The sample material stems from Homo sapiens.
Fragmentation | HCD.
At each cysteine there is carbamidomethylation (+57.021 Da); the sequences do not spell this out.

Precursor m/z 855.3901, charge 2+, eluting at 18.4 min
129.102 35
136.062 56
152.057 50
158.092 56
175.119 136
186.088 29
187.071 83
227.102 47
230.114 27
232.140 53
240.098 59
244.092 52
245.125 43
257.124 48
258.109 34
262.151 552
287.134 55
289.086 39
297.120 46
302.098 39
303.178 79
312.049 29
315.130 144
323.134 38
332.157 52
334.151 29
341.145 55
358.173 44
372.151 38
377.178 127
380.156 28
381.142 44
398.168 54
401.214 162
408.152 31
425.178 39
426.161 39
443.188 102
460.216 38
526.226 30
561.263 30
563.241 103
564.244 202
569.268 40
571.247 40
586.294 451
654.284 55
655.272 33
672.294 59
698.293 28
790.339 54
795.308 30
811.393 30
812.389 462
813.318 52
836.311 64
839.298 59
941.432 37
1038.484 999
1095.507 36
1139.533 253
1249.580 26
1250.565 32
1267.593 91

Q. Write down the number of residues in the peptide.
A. A total of 17 residues.

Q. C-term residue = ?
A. R (arginine).

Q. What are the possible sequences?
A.
* AGGEQQTPEPEPGEAGR, probability 99%

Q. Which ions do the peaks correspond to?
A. 158.092 is a3; 175.119 is y1; 186.088 is b3; 187.071 is int(GE); 227.102 is int(PE); 230.114 is int(QT); 232.140 is y2; 240.098 is int(EQ-18); 244.092 is int(GGE); 257.124 is int(QQ); 258.109 is int(EQ); 287.134 is a4; 297.120 is b4-18; 303.178 is y3; 315.130 is b4; 358.173 is int(QQT); 372.151 is int(GGEQ); 425.178 is b5-18; 426.161 is b5-17; 443.188 is b5; 561.263 is y11-18(2+); 569.268 is y6-17; 571.247 is b6; 586.294 is y6; 654.284 is b7-18; 655.272 is b7-17; 672.294 is b7; 812.389 is y8; 941.432 is y9; 1038.484 is y10; 1139.533 is y11; 1249.580 is y12-18; 1250.565 is y12-17; 1267.593 is y12

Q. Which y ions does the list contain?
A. y1, y2, y3, y6, y8, y9, y10, y11 and y12.

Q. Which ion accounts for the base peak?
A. Identity of m/z 1038.484: y10 - the last 10 residues (PEPEPGEAGR), charge 1+.

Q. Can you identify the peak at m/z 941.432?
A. m/z 941.432 is identified as y9, representing the last 9 residues (EPEPGEAGR), charge 1+.